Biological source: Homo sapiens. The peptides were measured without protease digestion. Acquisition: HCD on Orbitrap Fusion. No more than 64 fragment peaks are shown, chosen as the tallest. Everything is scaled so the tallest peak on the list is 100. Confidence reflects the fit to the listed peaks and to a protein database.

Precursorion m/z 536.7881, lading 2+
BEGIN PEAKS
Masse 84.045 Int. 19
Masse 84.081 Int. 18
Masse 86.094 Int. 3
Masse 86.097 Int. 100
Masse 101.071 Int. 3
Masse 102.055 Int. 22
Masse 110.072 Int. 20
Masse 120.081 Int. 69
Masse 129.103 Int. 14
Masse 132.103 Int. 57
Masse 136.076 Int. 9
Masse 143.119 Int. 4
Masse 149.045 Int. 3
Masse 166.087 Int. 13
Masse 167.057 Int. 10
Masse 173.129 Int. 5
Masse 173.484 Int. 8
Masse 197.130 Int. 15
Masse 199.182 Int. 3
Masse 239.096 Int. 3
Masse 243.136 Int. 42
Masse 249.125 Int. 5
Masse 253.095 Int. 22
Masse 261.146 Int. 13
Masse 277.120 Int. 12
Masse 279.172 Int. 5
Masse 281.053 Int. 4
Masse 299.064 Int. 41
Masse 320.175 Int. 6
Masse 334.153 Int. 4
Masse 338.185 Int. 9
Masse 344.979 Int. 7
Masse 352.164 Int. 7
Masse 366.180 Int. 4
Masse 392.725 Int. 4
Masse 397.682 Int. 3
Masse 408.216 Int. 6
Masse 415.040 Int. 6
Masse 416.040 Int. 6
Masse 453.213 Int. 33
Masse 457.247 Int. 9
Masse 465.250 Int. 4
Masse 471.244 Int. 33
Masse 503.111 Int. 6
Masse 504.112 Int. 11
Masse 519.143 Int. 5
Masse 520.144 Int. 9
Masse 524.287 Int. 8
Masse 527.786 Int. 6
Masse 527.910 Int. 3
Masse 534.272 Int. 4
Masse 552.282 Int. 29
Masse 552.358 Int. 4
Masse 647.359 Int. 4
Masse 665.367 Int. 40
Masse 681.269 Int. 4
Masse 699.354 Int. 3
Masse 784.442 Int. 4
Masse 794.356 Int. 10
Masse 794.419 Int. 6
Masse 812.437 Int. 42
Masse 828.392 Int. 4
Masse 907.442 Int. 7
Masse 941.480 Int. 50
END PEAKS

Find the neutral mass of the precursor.
From (m/z − 1.00728) × 2 we get 1071.562 Da.

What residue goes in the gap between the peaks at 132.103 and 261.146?
Observed difference: 129.043. Matching residue: glutamate (E). Residue mass: 129.043.

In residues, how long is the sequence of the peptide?
Its length is 9 residues.

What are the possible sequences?
SLHDVLFEL - 99%

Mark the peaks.
132.103 y1; 261.146 y2; 408.216 y3; 338.185 b3; 453.213 b4; 552.282 b5; 665.367 b6; 812.437 b7; 941.480 b8; 471.244 b8^2; 243.136 y2-H2O; 320.175 b3-H2O; 534.272 b5-H2O; 647.359 b6-H2O; 794.419 b7-H2O; 173.129 a2; 524.287 a5; 784.442 a7; 527.786 prec-H2O^2; 249.125 int FE-CO; 253.095 int HD; 277.120 int FE; 352.164 int HDV; 366.180 int LHD; 465.250 int LHDV; 84.045 immonium E-H2O; 86.097 immonium L/I; 102.055 immonium E; 110.072 immonium H; 120.081 immonium F

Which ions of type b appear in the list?
b3, b4, b5, b6, b7 and b8.

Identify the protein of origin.
Phospholipid-transporting ATPase IH (ATP11A, P98196), residues 722 to 730.

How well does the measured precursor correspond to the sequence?
Compared with the calculated m/z (536.7873), the error amounts to +1.5 ppm.

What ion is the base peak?
m/z: 86.097 | Ion: immonium L/I | Description: the immonium ion of leucine or isoleucine